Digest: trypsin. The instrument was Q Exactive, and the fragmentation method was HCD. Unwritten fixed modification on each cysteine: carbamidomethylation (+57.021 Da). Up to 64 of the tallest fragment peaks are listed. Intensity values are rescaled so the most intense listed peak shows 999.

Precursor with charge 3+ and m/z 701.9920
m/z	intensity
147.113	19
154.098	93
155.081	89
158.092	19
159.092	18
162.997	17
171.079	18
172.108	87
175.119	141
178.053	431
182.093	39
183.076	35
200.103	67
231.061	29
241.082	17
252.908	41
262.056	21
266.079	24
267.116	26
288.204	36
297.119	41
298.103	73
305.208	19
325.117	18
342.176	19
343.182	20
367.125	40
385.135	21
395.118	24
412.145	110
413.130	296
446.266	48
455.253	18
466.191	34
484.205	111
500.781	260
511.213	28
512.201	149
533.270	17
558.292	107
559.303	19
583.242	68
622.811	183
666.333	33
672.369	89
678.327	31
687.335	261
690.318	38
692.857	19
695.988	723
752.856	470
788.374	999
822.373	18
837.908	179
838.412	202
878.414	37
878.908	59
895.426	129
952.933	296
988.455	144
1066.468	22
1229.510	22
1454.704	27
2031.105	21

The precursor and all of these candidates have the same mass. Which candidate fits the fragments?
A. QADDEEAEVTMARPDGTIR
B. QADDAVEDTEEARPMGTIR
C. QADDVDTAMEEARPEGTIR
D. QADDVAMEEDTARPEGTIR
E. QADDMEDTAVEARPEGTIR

Choice D (QADDVAMEEDTARPEGTIR). Matched b and y ions per candidate: 9 for A, 9 for B, 10 for C, 15 for D and 9 for E.

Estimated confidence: very high, 99%
Explained peaks:
  158.092 y1-NH3
  172.108 a2
  175.119 y1
  182.093 b2-H2O
  183.076 b2-NH3
  200.103 b2
  231.061 int(DD)
  288.204 y2
  297.119 b3-H2O
  298.103 b3-NH3
  412.145 b4-H2O
  413.130 b4-NH3
  446.266 y4
  500.781 y9 2+
  511.213 b5-H2O
  512.201 b5-NH3
  558.292 y10 2+
  583.242 b6-NH3
  622.811 y11 2+
  672.369 y6
  678.327 y12-H2O 2+
  687.335 y12 2+
  695.988 precursor-H2O 3+
  752.856 y13 2+
  788.374 y14 2+
  837.908 y15 2+
  838.412 y15 2+ isotope
  895.426 y16 2+
  952.933 y17 2+
  988.455 y18 2+